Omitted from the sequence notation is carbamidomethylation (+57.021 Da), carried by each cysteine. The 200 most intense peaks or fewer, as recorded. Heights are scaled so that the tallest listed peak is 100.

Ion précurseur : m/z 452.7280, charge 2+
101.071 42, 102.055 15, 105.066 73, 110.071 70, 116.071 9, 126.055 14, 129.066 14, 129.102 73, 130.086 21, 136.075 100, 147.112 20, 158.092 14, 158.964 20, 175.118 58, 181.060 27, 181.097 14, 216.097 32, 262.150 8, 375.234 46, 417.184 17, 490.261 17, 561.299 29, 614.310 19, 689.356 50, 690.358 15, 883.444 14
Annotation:
175.118 → y1 +R
262.150 → y2 +S
375.234 → y3 +L
490.261 → y4 +D
561.299 → y5 +A
689.356 → y6 +Q
216.097 → b2 +SQ
158.092 → y1-NH3
101.071 → imm. Q
690.358 → y6+i
Ranking:
- SQQADLSR - near certain
Formula: C35H61N13O15; Mass error: +0.5 ppm; Explained intensity: 37%; Bond coverage: 6 of 7; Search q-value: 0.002; Residues the ladder does not order: S1-Q2

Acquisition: Sample source (organism): Rattus norvegicus. The study defines the protein composition of scent marks deposited by female rats and compares it with voided urine and clitoral gland extracts to identify the tissue origin of scent proteins. Samples come from Brown Norway and Wistar Han laboratory females and from wild-caught females, and were analysed by label-free quantitative proteomics. Recorded for this sample: method: nanoLC-MS/MS, data-dependent acquisition, label-free. Proteins were subjected to digestion with trypsin.